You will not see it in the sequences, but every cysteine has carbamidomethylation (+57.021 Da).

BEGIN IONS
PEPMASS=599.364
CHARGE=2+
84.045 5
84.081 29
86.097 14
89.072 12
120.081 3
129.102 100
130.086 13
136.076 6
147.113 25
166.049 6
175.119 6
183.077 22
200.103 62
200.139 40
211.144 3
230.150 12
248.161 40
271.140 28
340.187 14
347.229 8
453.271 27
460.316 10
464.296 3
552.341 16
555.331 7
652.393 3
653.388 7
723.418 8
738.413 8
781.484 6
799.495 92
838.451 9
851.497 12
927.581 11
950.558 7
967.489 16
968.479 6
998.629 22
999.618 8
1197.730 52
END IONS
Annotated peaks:
- 147.113: y1+ +K
- 248.161: y2+ +T
- 347.229: y3+ +V
- 460.316: y4+ +L
- 799.495: y7+ +PLE
- 927.581: y8+ +K
- 464.296: y8++
- 998.629: y9+ +A
- 200.103: b2+ +AQ
- 271.140: b3+ +A
- 738.413: b7+
- 851.497: b8+ +L
- 950.558: b9+ +V
- 129.102: y1-H2O+
- 130.086: y1-NH3+
- 230.150: y2-H2O+
- 781.484: y7-H2O+
- 555.331: y10-NH3++
- 183.077: b2-NH3+
- 200.139: int. AK
- 211.144: int. PL
- 340.187: int. PLE
- 453.271: int. PLEL
- 552.341: int. PLELV
- 653.388: int. PLELVT
- 84.045: immonium E-H2O
- 84.081: immonium K-NH3
- 86.097: immonium L/I
Rank 1: AQAKPLELVTK - 0.99
Modified residues: none | Matched intensity: 83% | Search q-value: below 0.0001 | Protein match: Phosphatidylinositol transfer protein SFH5 (BJF96_g8047, A0A2J8BV69) | Protein positions: 170-180 | Taxon: Verticillium dahliae | Observed mass: 1196.713 Da

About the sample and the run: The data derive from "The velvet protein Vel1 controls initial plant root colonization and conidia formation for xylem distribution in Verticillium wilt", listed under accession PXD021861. The origin of the sample is Verticillium dahliae JR2. enzyme=trypsin. Data acquired on Q Exactive HF. Processing: isotope clusters collapsed and converted to charge 1; other peaks left as measured.